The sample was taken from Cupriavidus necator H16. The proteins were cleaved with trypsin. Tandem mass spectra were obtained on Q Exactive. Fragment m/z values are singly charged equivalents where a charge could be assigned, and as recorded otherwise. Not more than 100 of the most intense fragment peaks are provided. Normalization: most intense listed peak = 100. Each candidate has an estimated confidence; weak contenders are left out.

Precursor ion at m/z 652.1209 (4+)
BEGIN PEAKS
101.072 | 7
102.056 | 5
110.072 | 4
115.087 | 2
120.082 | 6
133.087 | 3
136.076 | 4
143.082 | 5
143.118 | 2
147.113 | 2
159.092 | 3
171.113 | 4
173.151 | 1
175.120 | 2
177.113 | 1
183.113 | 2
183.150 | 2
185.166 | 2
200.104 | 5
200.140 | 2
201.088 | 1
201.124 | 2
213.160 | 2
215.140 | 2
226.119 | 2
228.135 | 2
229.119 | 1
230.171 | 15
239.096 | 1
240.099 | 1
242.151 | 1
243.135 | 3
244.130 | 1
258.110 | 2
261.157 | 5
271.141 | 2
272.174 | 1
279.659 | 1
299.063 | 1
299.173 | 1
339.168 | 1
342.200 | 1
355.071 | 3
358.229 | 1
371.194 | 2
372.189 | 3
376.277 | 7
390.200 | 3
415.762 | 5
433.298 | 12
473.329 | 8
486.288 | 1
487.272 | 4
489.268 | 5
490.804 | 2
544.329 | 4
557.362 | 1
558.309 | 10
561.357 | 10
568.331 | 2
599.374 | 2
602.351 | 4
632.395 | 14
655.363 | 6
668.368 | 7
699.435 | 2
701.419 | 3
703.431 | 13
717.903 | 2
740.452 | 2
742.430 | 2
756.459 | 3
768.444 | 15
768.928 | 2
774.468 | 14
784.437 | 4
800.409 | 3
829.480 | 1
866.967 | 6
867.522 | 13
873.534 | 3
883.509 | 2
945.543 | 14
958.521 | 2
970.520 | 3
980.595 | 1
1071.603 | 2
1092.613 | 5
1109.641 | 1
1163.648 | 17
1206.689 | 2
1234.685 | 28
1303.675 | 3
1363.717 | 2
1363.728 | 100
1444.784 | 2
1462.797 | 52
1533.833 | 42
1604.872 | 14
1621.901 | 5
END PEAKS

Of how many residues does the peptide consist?
Number of residues: 19.

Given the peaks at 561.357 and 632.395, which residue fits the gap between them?
A difference of 71.038 is observed; it matches alanine (A), residue mass 71.037.

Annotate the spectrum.
433.298 [y2+ +K[TMT6plex]G], 561.357 [y3+ +Q], 632.395 [y4+ +A], 703.431 [y5+ +A], 774.468 [y6+ +A], 873.534 [y7+ +V], 415.762 [b3++ +[TMT6plex]-K[TMT6plex]QD], 945.543 [b4+ +D], 1092.613 [b5+ +F], 1163.648 [b6+ +A], 1234.685 [b7+ +A], 1363.728 [b8+ +E], 1462.797 [b9+ +V], 1533.833 [b10+ +A], 1604.872 [b11+ +A], 866.967 [b12++ +Q], 544.329 [y3-NH3+], 1444.784 [b9-H2O+], 1206.689 [a7+], 115.087 [internal AA-CO], 143.082 [internal AA], 143.118 [internal VA-CO], 171.113 [internal VA], 200.104 [internal AQ], 200.140 [internal QV-CO], 201.088 [internal AE], 201.124 [internal EV-CO], 228.135 [internal QV], 229.119 [internal EV], 242.151 [internal VAA], 271.141 [internal AAQ], 299.173 [internal AQV], 371.194 [internal AAEV], 557.362 [internal AQK[TMT6plex]], 101.072 [immonium Q], 102.056 [immonium E], 120.082 [immonium F], 230.171 [tag ion]

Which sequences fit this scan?
#1 [TMT6plex]-K[TMT6plex]QDDFAAEVAAQVAAAQK[TMT6plex]G	near certain

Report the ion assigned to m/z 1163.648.
The ion b6+ gives the peak at m/z 1163.648; it corresponds to the first 6 residues (KQDDFA), charge 1+.

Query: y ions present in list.
y2, y3, y4, y5, y6 and y7.

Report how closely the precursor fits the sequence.
Theory gives m/z 652.1193; the error is then +2.5 ppm.